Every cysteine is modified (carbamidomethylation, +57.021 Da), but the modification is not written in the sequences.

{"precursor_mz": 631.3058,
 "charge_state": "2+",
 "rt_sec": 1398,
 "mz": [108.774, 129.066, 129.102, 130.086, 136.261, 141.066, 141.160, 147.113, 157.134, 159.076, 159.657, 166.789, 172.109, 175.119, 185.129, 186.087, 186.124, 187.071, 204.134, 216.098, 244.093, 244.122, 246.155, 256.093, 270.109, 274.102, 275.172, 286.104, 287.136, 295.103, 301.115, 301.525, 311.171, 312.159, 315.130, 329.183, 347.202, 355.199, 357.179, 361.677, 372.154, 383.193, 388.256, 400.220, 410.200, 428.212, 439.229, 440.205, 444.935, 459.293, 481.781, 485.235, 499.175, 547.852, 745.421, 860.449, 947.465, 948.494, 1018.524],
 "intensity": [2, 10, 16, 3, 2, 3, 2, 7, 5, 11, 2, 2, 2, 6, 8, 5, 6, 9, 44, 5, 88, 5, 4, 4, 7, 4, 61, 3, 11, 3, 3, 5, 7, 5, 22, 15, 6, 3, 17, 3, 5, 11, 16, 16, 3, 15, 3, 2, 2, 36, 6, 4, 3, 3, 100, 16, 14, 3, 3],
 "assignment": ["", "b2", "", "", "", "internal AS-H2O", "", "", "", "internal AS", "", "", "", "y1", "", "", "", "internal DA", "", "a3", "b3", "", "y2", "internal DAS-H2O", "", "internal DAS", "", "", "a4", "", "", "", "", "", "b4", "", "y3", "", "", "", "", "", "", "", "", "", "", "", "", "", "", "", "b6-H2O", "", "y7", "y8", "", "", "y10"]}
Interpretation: AGDASDPSTLTAR
ID confidence: secure, 99%
Alternatives: none in contention
Modified residues: none | Elemental formula: C50H84N16O22 | Bond coverage: 8 of 12 | Observed mass: 1260.597 Da

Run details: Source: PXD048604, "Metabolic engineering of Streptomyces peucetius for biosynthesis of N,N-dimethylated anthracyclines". The sample material stems from Streptomyces peucetius subsp. caesius. Cleavage enzyme: trypsin. Tandem mass spectra were obtained on Q Exactive HF by means of HCD fragmentation.